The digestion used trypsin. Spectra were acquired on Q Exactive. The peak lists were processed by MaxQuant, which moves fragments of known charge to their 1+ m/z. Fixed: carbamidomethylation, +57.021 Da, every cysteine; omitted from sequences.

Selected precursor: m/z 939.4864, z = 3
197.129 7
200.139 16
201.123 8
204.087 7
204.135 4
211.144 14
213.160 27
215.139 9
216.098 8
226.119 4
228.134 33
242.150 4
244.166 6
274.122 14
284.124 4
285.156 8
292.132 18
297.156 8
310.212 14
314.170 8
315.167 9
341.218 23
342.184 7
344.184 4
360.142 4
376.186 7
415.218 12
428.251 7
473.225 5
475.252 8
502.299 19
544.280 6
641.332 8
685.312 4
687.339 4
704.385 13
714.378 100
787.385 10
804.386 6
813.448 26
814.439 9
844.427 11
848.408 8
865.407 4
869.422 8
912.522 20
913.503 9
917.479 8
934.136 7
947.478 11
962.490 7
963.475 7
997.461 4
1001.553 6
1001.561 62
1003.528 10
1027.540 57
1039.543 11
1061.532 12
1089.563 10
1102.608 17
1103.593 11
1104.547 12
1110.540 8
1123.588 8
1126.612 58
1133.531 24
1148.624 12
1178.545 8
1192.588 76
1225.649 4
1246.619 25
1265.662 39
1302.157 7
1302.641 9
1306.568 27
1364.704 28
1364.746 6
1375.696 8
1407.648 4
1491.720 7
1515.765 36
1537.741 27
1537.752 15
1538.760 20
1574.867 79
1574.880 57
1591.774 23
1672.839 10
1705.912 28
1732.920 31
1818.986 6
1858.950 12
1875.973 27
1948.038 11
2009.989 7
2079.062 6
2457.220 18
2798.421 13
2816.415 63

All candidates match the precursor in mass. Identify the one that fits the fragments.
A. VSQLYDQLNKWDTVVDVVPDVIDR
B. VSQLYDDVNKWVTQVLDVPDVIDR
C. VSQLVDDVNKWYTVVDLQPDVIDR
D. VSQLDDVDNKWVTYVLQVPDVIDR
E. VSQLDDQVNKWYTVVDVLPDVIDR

Answer: A, VSQLYDQLNKWDTVVDVVPDVIDR. Count of matched b and y ions: 12 for A, 5 for B, 4 for C, 6 for D and 4 for E.

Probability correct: 0.98
Identified fragments:
y4: 502.299
y6: 714.378
y7: 813.448
y8: 912.522
y9: 1027.540
y10: 1126.612
b3: 315.167
b4: 428.251
b8: 947.478
b9: 1061.532
b11: 1375.696
b13: 1591.774
b3-H2O: 297.156
b13-H2O++: 787.385
b14-H2O: 1672.839
internal VVD: 314.170
internal DTVV: 415.218